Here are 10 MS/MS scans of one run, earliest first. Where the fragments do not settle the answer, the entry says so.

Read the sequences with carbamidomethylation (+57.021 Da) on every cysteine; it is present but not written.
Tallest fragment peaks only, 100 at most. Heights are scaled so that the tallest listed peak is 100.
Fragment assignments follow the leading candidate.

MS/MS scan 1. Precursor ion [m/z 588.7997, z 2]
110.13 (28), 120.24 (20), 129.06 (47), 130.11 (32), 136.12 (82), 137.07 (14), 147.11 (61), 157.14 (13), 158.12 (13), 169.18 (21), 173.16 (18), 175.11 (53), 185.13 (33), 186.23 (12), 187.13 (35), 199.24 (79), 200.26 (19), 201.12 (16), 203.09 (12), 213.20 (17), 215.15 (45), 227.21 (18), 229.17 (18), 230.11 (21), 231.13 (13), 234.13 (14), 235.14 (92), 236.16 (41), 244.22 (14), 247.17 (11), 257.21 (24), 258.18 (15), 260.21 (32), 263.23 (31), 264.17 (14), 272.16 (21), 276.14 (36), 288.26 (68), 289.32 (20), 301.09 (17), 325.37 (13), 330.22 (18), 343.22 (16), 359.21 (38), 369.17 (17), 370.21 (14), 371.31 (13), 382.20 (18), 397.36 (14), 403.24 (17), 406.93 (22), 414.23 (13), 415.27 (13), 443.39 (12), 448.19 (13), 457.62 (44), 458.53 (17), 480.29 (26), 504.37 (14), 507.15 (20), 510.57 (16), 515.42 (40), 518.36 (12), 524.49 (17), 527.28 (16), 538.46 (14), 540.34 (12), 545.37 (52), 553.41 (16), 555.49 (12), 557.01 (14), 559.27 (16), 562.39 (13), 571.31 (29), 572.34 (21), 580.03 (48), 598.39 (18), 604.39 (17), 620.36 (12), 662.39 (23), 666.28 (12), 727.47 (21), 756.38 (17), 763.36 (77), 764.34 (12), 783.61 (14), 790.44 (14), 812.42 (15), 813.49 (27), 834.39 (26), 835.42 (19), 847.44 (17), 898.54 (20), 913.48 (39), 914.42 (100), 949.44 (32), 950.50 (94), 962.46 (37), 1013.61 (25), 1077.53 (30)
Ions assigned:
| m/z | ion |
|---|---|
| 147.11 | y1 |
| 580.03 | precursor-H2O++ |
| 129.06 | y1-H2O |
| 215.15 | b2 |
| 515.42 | y5 |
| 359.21 | y3 |
| 962.46 | y9 |
| 187.13 | a2 |
| 260.21 | y2 |
| 1077.53 | y10 |
| 662.39 | y6 |
| 330.22 | b3 |
| 847.44 | y8 |
| 369.17 | b4-H2O |
| 790.44 | y7 |
Candidates, best first:
* VDDGQM[+15.9949]GVVLK: 99%

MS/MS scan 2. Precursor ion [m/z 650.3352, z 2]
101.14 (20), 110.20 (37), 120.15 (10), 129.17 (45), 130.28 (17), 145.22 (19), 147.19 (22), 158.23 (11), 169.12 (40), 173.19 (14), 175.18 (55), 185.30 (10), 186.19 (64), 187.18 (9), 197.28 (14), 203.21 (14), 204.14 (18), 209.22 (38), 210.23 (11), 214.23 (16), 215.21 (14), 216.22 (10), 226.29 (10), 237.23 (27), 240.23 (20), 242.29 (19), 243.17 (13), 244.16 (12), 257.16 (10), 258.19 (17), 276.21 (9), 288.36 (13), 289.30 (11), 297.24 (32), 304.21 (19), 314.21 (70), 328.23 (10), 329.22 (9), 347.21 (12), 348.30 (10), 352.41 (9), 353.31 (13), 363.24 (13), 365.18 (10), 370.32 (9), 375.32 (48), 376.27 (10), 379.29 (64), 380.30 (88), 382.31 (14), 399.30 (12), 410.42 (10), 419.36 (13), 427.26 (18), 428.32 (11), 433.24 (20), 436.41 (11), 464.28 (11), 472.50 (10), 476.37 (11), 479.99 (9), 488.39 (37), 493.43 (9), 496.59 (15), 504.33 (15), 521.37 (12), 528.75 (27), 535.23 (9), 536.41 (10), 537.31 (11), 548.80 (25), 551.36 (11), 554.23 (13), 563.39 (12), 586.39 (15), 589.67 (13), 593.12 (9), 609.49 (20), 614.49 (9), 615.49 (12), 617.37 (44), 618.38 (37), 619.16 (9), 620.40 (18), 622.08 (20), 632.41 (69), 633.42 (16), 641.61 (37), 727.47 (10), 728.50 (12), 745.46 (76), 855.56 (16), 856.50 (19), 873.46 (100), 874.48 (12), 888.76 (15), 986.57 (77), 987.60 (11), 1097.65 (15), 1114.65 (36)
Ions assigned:
| m/z | ion |
|---|---|
| 873.46 | y7 |
| 986.57 | y8 |
| 745.46 | y6 |
| 314.21 | b3 |
| 186.19 | b2 |
| 175.18 | y1 |
| 375.32 | y3 |
| 617.37 | y5 |
| 169.12 | b2-NH3 |
| 641.61 | precursor-H2O++ |
| 488.39 | y4 |
| 1114.65 | y9 |
| 297.24 | b3-NH3 |
| 622.08 | y10++ |
| 304.21 | y2 |
| 856.50 | y7-NH3 |
| 427.26 | b4 |
| 1097.65 | y9-NH3 or a10 |
| 874.48 | y7 13C |
| 399.30 | a4 |
| 537.31 | b5-H2O |
| 987.60 | y8 13C |
| 158.23 | a2 or y1-NH3 |
| 727.47 | y6-H2O |
| 376.27 | y3 13C |
Candidates, best first:
* GQQLQQEIAER: 99%

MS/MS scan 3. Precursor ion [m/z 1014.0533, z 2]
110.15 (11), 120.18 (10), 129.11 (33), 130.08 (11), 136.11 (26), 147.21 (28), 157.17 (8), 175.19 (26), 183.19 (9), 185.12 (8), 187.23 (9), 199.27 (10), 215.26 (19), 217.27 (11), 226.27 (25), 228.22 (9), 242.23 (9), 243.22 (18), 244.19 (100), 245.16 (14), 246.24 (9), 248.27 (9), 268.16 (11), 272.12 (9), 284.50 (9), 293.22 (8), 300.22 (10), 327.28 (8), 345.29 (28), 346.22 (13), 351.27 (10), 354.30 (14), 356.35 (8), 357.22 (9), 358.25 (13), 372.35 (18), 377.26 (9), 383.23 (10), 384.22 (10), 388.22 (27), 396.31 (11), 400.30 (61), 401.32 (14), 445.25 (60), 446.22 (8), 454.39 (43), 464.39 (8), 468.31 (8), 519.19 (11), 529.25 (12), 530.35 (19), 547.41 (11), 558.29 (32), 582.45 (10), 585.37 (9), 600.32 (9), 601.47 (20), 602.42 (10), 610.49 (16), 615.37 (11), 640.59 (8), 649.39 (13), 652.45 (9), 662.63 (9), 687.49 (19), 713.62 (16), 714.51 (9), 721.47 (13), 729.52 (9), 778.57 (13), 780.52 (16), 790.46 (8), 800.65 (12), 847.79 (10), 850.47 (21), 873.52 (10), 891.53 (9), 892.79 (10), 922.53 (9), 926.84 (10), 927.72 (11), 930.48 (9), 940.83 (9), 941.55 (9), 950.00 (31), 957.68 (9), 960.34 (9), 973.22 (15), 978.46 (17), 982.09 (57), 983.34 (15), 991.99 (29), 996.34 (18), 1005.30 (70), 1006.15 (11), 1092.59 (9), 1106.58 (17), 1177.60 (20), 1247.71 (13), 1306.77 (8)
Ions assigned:
| m/z | ion |
|---|---|
| 244.19 | y2 |
| 1005.30 | precursor-H2O++ |
| 454.39 | y4 |
| 129.11 | y1-H2O |
| 950.00 | y18++ |
| 147.21 | y1 |
| 226.27 | b2 |
| 601.47 | y5 |
| 780.52 | b8 |
| 610.49 | b6 |
| 1247.71 | y11 |
| 649.39 | b7-H2O |
| 800.65 | y7 |
| 396.31 | b4 |
| 602.42 | y5 13C |
| 120.18 | imm. F |
| 582.45 | a6 |
| 357.22 | y3 |
| 729.52 | y6 |
Candidates, best first:
* KPGLTLGIGCETAQFPLPK: 99%

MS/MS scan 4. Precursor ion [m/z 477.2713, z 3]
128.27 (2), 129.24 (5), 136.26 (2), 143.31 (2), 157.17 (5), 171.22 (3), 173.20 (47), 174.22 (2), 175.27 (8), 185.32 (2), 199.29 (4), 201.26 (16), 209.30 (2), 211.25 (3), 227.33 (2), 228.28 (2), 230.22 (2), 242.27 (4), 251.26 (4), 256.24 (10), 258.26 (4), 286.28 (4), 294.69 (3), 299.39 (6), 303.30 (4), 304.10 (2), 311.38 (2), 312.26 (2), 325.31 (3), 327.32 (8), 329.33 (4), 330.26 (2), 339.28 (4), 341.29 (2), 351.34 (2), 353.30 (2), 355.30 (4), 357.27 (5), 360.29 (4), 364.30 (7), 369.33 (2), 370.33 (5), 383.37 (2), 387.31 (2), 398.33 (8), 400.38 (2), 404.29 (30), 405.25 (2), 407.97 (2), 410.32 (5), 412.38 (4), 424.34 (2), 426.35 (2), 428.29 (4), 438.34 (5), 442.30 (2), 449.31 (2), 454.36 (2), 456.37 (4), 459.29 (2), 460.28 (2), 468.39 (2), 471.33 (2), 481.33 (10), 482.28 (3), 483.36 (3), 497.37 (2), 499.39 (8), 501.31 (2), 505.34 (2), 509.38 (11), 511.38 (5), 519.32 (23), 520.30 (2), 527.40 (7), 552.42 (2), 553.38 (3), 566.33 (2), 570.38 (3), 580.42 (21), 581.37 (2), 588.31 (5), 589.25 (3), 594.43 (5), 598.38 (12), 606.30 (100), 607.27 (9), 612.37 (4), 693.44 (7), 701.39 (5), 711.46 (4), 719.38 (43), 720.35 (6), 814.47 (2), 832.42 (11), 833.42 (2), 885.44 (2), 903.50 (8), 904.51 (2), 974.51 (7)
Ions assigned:
| m/z | ion |
|---|---|
| 606.30 | y5 |
| 173.20 | a2 |
| 719.38 | y6 |
| 404.29 | y3 |
| 519.32 | y4 |
| 580.42 | b7-H2O |
| 201.26 | b2 |
| 598.38 | b7 |
| 509.38 | b6-H2O |
| 832.42 | y7 |
| 607.27 | y5 13C |
| 175.27 | y1 |
| 903.50 | y8 |
| 693.44 | b8-H2O |
| 974.51 | y9 |
| 527.40 | b6 |
| 720.35 | y6 13C |
| 588.31 | y5-H2O |
| 438.34 | b5-H2O |
| 357.27 | b4 |
| 157.17 | y1-H2O |
| 701.39 | y6-H2O |
| 303.30 | y2 |
| 258.26 | b3 |
| 711.46 | b8 |
| 405.25 | y3 13C |
| 581.37 | b7-H2O 13C |
| 520.30 | y4 13C |
| 833.42 | y7 13C |
| 904.51 | y8 13C |
Candidates, best first:
* TVGVVAALLSDTQR: 99%

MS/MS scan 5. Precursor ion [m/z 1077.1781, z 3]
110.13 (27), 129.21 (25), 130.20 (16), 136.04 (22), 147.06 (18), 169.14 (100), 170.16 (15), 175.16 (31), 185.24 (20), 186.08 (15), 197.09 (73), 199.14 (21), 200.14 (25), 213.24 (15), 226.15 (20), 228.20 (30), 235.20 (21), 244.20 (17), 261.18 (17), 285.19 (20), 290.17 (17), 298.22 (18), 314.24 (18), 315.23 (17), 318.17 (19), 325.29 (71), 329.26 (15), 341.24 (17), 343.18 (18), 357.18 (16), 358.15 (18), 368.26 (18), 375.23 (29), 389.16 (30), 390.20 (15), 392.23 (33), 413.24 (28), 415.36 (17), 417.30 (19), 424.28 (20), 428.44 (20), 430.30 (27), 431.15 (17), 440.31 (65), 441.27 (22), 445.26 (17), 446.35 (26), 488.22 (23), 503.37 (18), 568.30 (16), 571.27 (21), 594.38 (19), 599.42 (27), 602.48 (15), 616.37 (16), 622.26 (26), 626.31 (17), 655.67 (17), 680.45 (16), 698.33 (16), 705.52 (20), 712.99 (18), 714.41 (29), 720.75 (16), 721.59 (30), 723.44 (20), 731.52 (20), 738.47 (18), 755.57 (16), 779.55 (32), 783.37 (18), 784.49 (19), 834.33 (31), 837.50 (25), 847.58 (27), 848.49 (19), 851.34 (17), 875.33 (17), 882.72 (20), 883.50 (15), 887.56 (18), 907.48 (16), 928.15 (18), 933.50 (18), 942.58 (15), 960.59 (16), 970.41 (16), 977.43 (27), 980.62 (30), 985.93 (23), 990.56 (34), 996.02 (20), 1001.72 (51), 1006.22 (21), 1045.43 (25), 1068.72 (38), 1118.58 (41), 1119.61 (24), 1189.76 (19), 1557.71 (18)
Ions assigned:
| m/z | ion |
|---|---|
| 325.29 | b4 |
| 1001.72 | y27+++ |
| 1118.58 | y11 |
| 990.56 | y9 |
| 392.23 | y3 |
| 779.55 | y16++ |
| 834.33 | y7 |
| 175.16 | y1 |
| 228.20 | b3 |
| 375.23 | y3-NH3 |
| 110.13 | imm. H |
| 622.26 | y5 |
| 129.21 | b2 |
| 200.14 | a3 |
| 1119.61 | y11 13C |
| 424.28 | b5 |
| 318.17 | y2-NH3 |
| 1189.76 | y12 or b23-H2O++ |
| 933.50 | y8 |
| 261.18 | y4++ |
| 680.45 | y14++ |
Candidates, best first:
* AGVPVQDM[+15.9949]EMWQFHPTGIAGAGVLVTEGCR: 50%
* AGVPVQDMEM[+15.9949]WQFHPTGIAGAGVLVTEGCR: 45%
These differ only in where the modification sits.

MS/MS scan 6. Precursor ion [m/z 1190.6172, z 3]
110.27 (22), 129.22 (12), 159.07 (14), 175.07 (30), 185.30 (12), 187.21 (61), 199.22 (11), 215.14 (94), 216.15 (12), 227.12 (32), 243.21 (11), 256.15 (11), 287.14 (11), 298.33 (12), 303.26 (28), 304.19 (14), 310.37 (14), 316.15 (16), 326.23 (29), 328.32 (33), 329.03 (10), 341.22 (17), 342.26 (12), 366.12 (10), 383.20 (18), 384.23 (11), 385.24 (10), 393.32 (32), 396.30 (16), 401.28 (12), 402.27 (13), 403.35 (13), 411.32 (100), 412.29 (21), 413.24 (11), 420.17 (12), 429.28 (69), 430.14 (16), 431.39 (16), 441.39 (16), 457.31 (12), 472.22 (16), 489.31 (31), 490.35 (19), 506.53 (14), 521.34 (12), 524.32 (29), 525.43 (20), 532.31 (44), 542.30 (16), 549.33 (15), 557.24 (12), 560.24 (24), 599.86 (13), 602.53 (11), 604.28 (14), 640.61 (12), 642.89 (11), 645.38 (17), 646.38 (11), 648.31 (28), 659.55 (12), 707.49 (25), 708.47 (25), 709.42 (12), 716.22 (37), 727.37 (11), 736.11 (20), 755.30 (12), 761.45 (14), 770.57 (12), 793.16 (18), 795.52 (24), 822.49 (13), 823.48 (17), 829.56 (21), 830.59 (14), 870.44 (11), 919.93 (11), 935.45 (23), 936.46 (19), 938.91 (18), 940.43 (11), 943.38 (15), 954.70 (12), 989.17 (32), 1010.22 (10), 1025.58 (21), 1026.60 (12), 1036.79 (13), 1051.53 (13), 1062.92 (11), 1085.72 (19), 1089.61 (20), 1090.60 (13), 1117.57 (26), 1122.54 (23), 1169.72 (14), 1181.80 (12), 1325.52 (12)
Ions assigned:
| m/z | ion |
|---|---|
| 411.32 | b4-H2O |
| 215.14 | b2 |
| 429.28 | b4 |
| 187.21 | a2 |
| 532.31 | y5 |
| 716.22 | y7 |
| 328.32 | b3 |
| 175.07 | y1 |
| 524.32 | b5-H2O |
| 303.26 | y3 |
| 1117.57 | y20++ |
| 110.27 | imm. H |
| 412.29 | b4-H2O 13C |
| 829.56 | y8 |
| 1089.61 | y10 |
| 645.38 | y6 |
| 431.39 | y4 |
| 542.30 | b5 |
| 430.14 | b4 13C |
| 830.59 | y8 13C |
Candidates, best first:
* TLITLPENAHVM[+15.9949]PPLVIEDEHDM[+15.9949]LLAITQAGR: 99%

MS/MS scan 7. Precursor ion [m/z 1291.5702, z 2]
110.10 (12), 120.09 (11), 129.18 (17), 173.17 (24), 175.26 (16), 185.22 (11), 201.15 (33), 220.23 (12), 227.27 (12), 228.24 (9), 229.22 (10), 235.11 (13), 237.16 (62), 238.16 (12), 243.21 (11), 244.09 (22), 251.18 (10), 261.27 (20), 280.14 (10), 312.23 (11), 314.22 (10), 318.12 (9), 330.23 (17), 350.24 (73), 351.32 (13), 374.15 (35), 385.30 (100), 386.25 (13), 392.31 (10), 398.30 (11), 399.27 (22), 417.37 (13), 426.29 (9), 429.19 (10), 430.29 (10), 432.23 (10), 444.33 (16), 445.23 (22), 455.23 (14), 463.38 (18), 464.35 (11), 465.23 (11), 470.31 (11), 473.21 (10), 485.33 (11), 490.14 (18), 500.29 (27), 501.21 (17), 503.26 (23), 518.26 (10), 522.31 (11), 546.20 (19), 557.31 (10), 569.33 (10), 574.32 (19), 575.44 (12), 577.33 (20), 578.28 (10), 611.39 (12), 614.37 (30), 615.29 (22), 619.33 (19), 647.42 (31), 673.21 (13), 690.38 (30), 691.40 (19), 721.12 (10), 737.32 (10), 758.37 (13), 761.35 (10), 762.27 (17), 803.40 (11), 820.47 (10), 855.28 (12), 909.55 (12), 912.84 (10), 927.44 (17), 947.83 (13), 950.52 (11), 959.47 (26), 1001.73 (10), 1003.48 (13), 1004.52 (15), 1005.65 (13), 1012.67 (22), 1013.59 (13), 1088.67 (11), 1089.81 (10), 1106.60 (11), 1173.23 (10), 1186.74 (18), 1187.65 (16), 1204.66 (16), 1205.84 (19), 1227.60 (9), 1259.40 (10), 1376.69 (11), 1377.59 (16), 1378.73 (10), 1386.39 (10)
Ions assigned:
| m/z | ion |
|---|---|
| 385.30 | y3 |
| 201.15 | b2 |
| 647.42 | y5 |
| 500.29 | y4 |
| 959.47 | y16++ |
| 173.17 | a2 |
| 399.27 | b4-H2O |
| 546.20 | b5-H2O |
| 762.27 | y6 or b7 |
| 330.23 | b3 |
| 175.26 | y1 |
| 386.25 | y3 13C |
| 417.37 | b4 |
| 909.55 | y7 |
| 120.09 | imm. F |
| 312.23 | b3-H2O |
Candidates, best first:
* SLESFTPEM[+15.9949]ASFSNEFDFDPLR: 99%

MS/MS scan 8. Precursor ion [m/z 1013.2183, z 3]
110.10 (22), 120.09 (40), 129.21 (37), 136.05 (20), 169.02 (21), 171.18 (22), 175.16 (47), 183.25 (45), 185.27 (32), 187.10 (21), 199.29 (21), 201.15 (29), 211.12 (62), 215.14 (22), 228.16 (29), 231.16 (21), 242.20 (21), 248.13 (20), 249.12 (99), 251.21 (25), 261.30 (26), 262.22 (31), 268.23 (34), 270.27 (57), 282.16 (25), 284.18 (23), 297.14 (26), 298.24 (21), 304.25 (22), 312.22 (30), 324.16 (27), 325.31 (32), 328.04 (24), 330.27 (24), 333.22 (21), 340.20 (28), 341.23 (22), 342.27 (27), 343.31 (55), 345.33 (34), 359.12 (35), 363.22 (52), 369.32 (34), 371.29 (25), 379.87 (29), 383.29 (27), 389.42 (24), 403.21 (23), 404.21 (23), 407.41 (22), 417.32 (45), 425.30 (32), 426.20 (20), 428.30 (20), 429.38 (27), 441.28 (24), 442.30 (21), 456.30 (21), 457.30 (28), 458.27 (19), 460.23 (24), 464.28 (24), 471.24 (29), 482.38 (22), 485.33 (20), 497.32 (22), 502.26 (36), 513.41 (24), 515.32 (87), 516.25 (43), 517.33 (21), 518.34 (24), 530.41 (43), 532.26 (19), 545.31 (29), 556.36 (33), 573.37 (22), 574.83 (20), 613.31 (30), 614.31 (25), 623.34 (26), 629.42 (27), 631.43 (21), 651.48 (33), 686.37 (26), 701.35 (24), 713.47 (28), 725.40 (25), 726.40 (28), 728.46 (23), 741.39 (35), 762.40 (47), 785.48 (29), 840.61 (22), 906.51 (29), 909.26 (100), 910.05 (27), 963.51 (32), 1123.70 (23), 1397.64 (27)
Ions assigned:
| m/z | ion |
|---|---|
| 909.26 | y17++ |
| 249.12 | b2 |
| 515.32 | y5 |
| 363.22 | b3 |
| 120.09 | imm. F |
| 129.21 | y1-H2O |
| 713.47 | y7 |
| 1397.64 | b13-H2O |
| 686.37 | b6 |
| 460.23 | b4 |
| 330.27 | y3-NH3 |
| 497.32 | y5-H2O |
| 110.10 | imm. H |
| 573.37 | b5 |
| 231.16 | b2-H2O or y2-NH3 |
| 248.13 | y2 |
Candidates, best first:
* M[+15.9949]TNPLLTSFSLPPFSAIKPEHVVPAVTK: 90%

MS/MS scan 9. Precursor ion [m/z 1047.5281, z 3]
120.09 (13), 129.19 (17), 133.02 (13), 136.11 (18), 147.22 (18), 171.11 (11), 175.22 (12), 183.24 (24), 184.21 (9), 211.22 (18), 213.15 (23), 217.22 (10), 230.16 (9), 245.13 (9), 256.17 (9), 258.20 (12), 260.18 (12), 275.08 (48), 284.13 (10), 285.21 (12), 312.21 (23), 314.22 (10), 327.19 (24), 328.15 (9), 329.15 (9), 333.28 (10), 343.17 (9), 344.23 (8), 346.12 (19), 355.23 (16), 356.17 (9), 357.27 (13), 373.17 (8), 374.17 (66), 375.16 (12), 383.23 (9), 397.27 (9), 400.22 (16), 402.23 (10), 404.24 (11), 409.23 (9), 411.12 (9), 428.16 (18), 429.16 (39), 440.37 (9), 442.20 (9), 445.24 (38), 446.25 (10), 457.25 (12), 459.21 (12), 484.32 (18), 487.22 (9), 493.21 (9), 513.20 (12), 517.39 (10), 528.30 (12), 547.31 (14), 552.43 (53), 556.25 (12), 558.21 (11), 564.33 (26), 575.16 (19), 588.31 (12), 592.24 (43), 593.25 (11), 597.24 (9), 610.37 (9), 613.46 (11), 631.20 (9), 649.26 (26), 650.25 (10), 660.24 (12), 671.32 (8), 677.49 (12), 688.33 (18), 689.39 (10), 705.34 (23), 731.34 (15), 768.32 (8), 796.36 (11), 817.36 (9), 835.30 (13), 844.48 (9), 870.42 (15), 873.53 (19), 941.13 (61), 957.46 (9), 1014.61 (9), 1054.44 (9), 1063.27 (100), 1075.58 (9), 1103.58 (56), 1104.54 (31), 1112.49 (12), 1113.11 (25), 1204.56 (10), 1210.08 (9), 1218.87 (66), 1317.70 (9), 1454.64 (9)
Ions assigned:
| m/z | ion |
|---|---|
| 1063.27 | y20++ |
| 374.17 | b3 |
| 1218.87 | y23++ |
| 941.13 | y18++ |
| 1103.58 | y21-H2O++ |
| 275.08 | b2 |
| 592.24 | b5 |
| 445.24 | b4 |
| 705.34 | b6 |
| 346.12 | a3 |
| 873.53 | y9 |
| 688.33 | b6-NH3 |
| 428.16 | b4-NH3 |
| 120.09 | imm. F |
| 133.02 | a1 |
| 175.22 | y1 |
| 588.31 | y6 |
| 1112.49 | y21++ |
| 375.16 | b3 13C |
| 404.24 | y4 |
| 593.25 | b5 13C |
| 333.28 | y3 |
| 1204.56 | y12 |
| 689.39 | y7 |
| 517.39 | y5 |
| 446.25 | b4 13C |
| 1454.64 | b13-H2O or y14 |
| 1075.58 | y11 |
| 245.13 | y2-NH3 |
| 1317.70 | y13 |
| 1014.61 | y19++ |
Candidates, best first:
* CNVAFLPDVPFPDTLHLESDLATALAASR: 99%

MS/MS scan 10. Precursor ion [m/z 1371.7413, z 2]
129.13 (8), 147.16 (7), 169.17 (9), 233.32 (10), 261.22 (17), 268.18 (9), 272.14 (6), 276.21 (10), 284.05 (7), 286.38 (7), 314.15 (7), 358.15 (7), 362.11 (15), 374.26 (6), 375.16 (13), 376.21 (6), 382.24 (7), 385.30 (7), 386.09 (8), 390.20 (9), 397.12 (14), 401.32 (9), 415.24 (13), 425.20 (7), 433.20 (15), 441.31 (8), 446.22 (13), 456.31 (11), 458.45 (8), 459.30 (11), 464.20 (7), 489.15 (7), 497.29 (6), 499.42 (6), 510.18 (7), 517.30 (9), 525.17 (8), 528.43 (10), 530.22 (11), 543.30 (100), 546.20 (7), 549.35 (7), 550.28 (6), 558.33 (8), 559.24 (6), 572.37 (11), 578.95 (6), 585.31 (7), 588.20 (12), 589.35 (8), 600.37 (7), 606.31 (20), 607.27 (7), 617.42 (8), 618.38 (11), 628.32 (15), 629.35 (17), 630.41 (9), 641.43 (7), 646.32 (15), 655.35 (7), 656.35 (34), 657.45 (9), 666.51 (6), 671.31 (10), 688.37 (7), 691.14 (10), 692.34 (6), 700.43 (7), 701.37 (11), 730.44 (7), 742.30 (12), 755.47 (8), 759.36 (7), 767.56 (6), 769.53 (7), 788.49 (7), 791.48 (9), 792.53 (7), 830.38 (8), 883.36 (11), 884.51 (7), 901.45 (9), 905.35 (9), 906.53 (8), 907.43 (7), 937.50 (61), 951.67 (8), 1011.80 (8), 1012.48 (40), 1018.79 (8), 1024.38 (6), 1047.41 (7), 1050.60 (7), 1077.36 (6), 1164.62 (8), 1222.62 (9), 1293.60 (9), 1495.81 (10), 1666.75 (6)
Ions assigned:
| m/z | ion |
|---|---|
| 543.30 | y5 |
| 937.50 | y9 |
| 656.35 | y6 |
| 629.35 | b6-NH3 |
| 628.32 | b6-H2O |
| 433.20 | a4 |
| 646.32 | b6 |
| 375.16 | y3 |
| 446.22 | y4 |
| 742.30 | b7-NH3 |
| 883.36 | b9-H2O |
| 618.38 | a6 |
| 276.21 | y2 |
| 657.45 | y6 13C |
| 1222.62 | b12 |
| 901.45 | b9 |
| 630.41 | b6-NH3 13C |
| 1293.60 | y12 |
| 525.17 | y5-H2O |
| 830.38 | b8 |
| 558.33 | b5-NH3 |
| 129.13 | y1-H2O |
| 1164.62 | y11 |
| 147.16 | y1 |
| 759.36 | b7 |
| 1050.60 | y10 |
| 1047.41 | b10-NH3 |
| 358.15 | y3-NH3 |
| 769.53 | y7 |
| 314.15 | b3 |
Candidates, best first:
* EALFNAIAAYASNIENLPALLPAVEK: 99%

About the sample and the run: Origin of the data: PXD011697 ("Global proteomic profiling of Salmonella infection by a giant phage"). Digestion enzyme: trypsin. Spectrometer: Orbitrap Fusion Lumos. Fragment m/z values are accurate only to about 0.5.